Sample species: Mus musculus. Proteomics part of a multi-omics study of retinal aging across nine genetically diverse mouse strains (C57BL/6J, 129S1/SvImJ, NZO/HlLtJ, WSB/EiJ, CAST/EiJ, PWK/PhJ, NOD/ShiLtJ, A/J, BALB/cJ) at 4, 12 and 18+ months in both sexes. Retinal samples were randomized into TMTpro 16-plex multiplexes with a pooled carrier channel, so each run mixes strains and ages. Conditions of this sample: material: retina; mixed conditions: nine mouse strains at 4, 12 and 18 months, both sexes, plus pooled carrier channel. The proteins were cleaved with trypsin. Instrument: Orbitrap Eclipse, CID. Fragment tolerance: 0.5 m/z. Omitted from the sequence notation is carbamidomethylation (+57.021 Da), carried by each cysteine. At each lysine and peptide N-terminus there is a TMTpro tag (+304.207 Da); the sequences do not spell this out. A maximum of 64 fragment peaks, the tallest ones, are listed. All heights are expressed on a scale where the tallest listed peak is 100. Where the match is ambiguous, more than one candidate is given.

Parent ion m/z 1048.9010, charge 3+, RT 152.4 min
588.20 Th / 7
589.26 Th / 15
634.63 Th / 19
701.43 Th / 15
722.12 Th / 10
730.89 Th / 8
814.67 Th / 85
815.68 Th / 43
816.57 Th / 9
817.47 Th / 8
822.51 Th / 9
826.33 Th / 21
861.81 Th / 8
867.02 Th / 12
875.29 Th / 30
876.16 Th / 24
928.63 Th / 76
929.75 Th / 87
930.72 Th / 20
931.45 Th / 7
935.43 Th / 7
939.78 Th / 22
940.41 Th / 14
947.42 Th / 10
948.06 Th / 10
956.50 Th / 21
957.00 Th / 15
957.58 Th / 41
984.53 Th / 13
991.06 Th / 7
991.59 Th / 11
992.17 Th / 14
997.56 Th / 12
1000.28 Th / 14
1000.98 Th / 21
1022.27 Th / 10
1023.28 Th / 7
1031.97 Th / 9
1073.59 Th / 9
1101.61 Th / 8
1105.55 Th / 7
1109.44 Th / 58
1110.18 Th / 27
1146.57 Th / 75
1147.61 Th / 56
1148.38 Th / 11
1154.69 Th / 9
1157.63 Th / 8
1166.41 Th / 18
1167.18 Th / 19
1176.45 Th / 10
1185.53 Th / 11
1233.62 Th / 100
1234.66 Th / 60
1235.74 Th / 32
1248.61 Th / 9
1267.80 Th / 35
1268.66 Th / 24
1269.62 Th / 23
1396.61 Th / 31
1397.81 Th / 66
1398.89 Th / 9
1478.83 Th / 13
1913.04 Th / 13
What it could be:
* GLILINPQNPLGDVYSPEELQDFLR (probable, 90%)
Mods: only the fixed ones
Molecular formula: C137[13C]7H227N33[15N]2O43
Theoretical neutral mass: 3143.6828 Da
Intensity explained: 53%
Bonds covered: 7 of 24
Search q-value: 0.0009
Organism: Mus musculus
Measured neutral mass: 3143.681 Da
Residues whose order the peaks leave open: G1-L4, P7-N9, P10-V14, P17-R25
Annotated peaks:
b9++	634.63
b4+	701.43
b5+	814.67
b5+ M+1	815.68
b14++	875.29
b6+	928.63
y16-NH3++	931.45
y16++	939.78
b15++	956.50
b16-H2O++	991.06
b16++	1000.28
y19++	1109.44
y9+	1146.57
y9+ M+1	1147.61
y20++	1166.41
y10+	1233.62
y10+ M+1	1234.66
b9+	1267.80
b9+ M+1	1268.66
y11+	1396.61